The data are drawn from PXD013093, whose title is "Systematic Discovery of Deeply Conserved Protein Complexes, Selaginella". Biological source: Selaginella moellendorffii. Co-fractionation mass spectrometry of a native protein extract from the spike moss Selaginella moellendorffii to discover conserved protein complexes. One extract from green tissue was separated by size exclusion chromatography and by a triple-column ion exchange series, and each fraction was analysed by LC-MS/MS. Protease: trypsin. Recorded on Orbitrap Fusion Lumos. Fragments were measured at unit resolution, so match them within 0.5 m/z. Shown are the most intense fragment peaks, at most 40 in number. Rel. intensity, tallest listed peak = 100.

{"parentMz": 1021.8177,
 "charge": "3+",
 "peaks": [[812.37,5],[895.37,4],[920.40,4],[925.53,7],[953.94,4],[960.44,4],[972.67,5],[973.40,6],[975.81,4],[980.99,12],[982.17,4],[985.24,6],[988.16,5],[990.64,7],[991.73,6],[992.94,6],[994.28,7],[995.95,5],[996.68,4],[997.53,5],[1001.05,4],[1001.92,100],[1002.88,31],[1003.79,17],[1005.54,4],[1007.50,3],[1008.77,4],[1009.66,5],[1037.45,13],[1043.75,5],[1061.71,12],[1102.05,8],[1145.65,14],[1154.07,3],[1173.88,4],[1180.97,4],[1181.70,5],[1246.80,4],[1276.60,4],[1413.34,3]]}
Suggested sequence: unassigned
Observed mass: 3062.431 Da